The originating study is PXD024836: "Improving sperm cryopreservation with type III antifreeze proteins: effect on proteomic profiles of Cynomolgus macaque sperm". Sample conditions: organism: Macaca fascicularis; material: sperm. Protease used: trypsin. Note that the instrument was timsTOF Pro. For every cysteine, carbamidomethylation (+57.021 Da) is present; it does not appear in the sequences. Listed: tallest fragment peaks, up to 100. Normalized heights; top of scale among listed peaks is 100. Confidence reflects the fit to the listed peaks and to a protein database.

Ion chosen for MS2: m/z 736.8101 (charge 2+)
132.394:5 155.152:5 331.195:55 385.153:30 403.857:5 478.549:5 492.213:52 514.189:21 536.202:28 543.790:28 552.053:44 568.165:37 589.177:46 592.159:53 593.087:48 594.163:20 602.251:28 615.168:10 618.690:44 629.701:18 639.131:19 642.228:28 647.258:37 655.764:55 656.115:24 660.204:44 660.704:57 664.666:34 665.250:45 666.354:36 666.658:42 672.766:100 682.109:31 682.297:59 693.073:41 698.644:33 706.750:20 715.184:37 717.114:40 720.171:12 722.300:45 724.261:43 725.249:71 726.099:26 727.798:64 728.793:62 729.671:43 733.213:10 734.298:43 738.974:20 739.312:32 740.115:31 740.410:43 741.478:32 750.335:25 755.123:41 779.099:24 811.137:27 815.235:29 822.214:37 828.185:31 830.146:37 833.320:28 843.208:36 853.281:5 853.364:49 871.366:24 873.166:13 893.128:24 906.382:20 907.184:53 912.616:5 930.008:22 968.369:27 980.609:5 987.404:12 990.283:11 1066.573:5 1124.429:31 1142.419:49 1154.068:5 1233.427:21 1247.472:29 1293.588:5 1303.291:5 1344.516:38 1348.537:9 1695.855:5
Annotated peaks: 672.766 (y11++); 727.798 (p-H2O++); 331.195 (y3); 853.364 (b7); 1142.419 (b9); 722.300 (b6-NH3); 734.298 (y6); 1344.516 (y11); 739.312 (b6); 1124.429 (b9-H2O); 1247.472 (y10); 602.251 (b5); 968.369 (y8-H2O); 871.366 (y7)
Ranking:
#1 KPCTDHNCEPSK | 99%
Molecular formula: C58H93N19O22S2
Calculated monoisotopic mass: 1471.6184 Da
Bond coverage: 6 of 11
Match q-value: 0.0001
Peptide ends: one end was not made by the enzyme
Stretches of unproven order: C3-D5, C8-E9, P10-K12